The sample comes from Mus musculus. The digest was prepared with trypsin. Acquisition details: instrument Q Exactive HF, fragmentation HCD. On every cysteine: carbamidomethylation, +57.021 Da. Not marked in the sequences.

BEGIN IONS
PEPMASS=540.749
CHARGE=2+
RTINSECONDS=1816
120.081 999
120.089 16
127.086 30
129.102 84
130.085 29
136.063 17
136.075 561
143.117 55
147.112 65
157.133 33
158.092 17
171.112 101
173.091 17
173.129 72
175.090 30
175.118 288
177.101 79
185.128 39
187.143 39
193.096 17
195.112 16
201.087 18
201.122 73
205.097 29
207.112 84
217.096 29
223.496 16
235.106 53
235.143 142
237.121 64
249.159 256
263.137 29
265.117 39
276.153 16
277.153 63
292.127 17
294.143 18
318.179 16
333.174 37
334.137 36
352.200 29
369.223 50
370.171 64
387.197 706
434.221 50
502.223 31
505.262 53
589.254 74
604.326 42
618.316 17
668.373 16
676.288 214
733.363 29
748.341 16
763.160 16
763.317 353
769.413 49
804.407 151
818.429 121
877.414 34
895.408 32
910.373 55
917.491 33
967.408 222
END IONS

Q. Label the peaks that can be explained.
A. y1 +R = 175.118 | y3 +PD = 387.197 | y4 +D = 502.223 | y5 +S = 589.254 | y6 +S = 676.288 | y7 +S = 763.317 | y9 +GF = 967.408 | b2 +LG = 171.112 | b3 +F = 318.179 | y1-NH3 = 158.092 | y3-NH3 = 370.171 | a2 = 143.117 | GF-CO internal = 177.101 | GF internal = 205.097 | FS-CO internal = 207.112 | FS-H2O internal = 217.096 | FS internal = 235.106 | GFS internal = 292.127 | imm. F = 120.081

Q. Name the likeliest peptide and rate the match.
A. LGFSSSDPDR, confident, 99%

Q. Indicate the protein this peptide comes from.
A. DDB1- and CUL4-associated factor 1 (Dcaf1, Q80TR8), residues 284 to 293.

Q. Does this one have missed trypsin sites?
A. No missed cleavages.

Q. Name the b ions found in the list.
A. b2 and b3.

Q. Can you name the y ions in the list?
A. y1, y3, y4, y5, y6, y7 and y9.